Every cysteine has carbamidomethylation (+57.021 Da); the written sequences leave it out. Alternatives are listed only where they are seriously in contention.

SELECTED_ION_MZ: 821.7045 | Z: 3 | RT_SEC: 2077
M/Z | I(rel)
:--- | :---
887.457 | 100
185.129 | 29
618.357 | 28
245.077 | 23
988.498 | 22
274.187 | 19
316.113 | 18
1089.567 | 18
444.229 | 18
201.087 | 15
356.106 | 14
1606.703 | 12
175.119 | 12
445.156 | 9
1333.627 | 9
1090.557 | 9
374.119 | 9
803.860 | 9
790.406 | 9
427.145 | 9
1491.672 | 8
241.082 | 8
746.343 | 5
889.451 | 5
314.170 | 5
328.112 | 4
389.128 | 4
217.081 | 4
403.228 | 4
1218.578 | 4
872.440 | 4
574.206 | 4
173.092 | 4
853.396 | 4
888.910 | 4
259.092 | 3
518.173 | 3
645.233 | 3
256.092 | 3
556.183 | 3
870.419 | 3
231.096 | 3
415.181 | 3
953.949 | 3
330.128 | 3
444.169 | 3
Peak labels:
ion	m/z
y1 +R	175.119
y2 +V	274.187
y3 +E	403.228
y5 +SK	618.357
y7 +GD	790.406
y8 +P	887.457
y8++	444.229
y9 +T	988.498
y10 +T	1089.567
y11 +E	1218.578
y12 +D	1333.627
y14 +GT	1491.672
y14++	746.343
y15 +D	1606.703
y15++	803.860
y16++ +V	853.396
y17++ +A	888.910
b2 +LA	185.129
b3 +E	314.170
y8-NH3	870.419
internal-AE-CO	173.092
internal-AE	201.087
internal-TD	217.081
internal-ET	231.096
internal-EE-H2O	241.082
internal-ED	245.077
internal-EE	259.092
internal-DEA	316.113
internal-AEE	330.128
internal-EED-H2O	356.106
internal-EED	374.119
internal-DGTD	389.128
internal-DEAV	415.181
internal-AEED	445.156
Proposed peptide: LAEEDEAVDGTDETTPGDSKEVR
Est. probability: 0.99
PTMs: none; Formula: C99H159N27O46; Precursor mass error: -0.6 ppm; Matched intensity: 89%; Protein: Ig-like domain-containing protein (DPMN_056128, A0A9D4CT25); Species: Dreissena polymorpha; Precursor neutral mass: 2462.092 Da

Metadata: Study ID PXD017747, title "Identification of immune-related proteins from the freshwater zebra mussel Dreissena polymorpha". Sample from Dreissena polymorpha. Enzymatic digestion was performed using trypsin. What were the spectra measured on? Q Exactive HF.